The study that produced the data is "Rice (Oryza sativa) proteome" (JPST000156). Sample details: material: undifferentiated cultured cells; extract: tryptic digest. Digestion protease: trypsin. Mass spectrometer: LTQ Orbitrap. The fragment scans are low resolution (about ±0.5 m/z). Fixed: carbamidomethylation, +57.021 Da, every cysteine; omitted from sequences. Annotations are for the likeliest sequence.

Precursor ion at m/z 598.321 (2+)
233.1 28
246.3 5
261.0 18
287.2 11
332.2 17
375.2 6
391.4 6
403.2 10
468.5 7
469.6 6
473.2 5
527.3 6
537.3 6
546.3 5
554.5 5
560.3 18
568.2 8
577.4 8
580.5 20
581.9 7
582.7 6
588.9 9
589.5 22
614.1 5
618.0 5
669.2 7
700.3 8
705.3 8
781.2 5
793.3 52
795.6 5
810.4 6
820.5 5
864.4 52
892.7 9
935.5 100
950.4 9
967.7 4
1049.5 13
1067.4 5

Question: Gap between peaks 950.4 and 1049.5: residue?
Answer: Taking the difference yields 99.1, in agreement with valine (V), residue mass 99.1.

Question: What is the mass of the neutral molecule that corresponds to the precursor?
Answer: 1194.627 Da, the result of (m/z minus 1.00728) times 2.

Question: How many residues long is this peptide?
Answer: Residue count: 11.

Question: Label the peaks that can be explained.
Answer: y2 +VK (246.3), y7 (793.3), y8 +A (864.4), y9 +A (935.5), y9(2+) (468.5), b2 +FL (261.0), b3 +A (332.2), b4 +A (403.2), b9 (950.4), b10 +V (1049.5), a2 (233.1), a4 (375.2), prec-H2O(2+) (589.5)

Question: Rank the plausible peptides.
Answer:
  FLAAGDEFVVK 0.99